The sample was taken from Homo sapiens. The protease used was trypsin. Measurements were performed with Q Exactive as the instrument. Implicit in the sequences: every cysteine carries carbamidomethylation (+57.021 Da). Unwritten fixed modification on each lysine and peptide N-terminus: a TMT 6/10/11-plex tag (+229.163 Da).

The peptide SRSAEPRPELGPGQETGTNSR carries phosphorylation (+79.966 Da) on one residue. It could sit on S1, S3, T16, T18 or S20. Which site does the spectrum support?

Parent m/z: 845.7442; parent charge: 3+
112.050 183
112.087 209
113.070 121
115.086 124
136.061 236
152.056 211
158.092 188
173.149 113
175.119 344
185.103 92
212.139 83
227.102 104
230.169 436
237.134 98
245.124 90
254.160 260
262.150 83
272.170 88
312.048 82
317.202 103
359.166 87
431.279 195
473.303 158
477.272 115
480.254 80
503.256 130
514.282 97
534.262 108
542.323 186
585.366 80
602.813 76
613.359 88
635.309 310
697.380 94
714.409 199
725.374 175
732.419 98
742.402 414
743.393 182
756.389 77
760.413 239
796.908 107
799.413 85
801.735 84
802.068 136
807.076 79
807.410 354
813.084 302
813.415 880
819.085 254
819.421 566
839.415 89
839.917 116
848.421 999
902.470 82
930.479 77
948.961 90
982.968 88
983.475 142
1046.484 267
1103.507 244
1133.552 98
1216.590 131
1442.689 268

S3 fits b1+ at 317.202 and b2+ at 473.303; the alternative, S1, fails to. Putting the modification on S3 matches y6+ at 635.309, y16++ at 848.421 and y14+ at 1442.689; putting it on T16 does not. On the basis of y6+ at 635.309, y16++ at 848.421 and y14+ at 1442.689, the site that fits is S3, not T18. The site of modification is S3; the peptide is SRS[Phospho]AEPRPELGPGQETGTNSR.

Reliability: 99%
Fragment matches: 112.087 -> immonium R-NH3, 158.092 -> y1-NH3+, 175.119 -> y1+, 227.102 -> EP internal, 230.169 -> whole tag, 245.124 -> y2-NH3+, 254.160 -> PR internal, 262.150 -> y2+, 317.202 -> b1+, 359.166 -> y3-NH3+, 473.303 -> b2+, 480.254 -> EPRP internal, 534.262 -> y5+, 542.323 -> b3-H3PO4+, 613.359 -> b4-H3PO4+, 635.309 -> y6+, 742.402 -> b5-H3PO4+, 813.084 -> precursor-H3PO4+++, 839.415 -> y16-H2O++, 839.917 -> y16-NH3++, 848.421 -> y16++, 982.968 -> y19-H3PO4++, 983.475 -> y19-H3PO4++ isotope, 1046.484 -> y10+, 1103.507 -> y11+, 1216.590 -> y12+, 1442.689 -> y14+